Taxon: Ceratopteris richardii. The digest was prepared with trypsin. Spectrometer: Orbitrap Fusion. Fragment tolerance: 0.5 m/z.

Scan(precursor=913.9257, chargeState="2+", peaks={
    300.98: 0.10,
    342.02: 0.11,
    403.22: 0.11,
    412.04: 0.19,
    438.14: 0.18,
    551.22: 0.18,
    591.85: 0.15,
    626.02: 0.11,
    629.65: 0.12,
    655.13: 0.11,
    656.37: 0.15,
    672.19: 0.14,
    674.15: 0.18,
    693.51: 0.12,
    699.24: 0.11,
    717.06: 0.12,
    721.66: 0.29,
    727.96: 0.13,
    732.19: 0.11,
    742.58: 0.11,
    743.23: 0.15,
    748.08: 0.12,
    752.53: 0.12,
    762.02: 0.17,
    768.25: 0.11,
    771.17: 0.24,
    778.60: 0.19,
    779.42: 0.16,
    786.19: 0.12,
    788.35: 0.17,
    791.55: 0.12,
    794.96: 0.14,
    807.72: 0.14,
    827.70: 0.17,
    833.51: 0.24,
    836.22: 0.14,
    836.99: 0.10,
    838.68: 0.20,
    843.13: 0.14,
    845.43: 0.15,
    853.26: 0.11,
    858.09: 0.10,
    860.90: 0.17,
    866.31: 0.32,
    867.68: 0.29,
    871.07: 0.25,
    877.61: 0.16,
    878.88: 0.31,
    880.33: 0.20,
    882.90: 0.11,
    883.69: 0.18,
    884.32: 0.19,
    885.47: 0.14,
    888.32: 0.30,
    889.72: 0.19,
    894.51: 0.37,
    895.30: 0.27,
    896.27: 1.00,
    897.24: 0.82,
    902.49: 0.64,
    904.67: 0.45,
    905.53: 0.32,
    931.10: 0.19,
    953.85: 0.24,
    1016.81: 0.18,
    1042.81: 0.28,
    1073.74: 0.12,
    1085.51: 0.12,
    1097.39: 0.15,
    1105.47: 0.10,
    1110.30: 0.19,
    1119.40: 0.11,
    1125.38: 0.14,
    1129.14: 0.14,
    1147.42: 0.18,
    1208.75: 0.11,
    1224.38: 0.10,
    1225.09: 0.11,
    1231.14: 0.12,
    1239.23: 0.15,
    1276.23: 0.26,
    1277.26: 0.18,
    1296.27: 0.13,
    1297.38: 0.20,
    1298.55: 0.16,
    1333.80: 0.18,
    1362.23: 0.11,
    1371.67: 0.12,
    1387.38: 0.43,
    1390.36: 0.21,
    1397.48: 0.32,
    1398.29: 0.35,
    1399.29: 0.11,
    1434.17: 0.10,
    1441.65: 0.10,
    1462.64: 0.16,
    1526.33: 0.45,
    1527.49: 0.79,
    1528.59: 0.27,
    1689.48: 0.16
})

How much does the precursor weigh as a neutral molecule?
(m/z − 1.00728) × 2 = 1825.837 Da.

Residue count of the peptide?
Residues: 15.

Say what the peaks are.
438.14 = y3 | 551.22 = y4 | 896.27 = y7 | 1110.30 = y9 | 1239.23 = y10 | 1296.27 = y11 | 1397.48 = y12 | 1526.33 = y13 | 1689.48 = y14 | 845.43 = y14++ | 300.98 = b2 | 717.06 = b6 | 931.10 = b8 | 1147.42 = b10 | 1276.23 = b11 | 412.04 = b3-H2O | 699.24 = y12++ or b6-H2O | 904.67 = precursor-H2O++ | 1277.26 = b11 M+1

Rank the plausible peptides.
HYETGETLSEEIYQK
Confidence in the match: 99%
Other candidates: none

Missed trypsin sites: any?
Zero.

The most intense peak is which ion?
m/z 896.27: y7, the last 7 residues (SEEIYQK), charge 1+.

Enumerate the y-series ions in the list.
y3, y4, y7, y9, y10, y11, y12, y13 and y14.

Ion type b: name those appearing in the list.
b2, b6, b8, b10 and b11.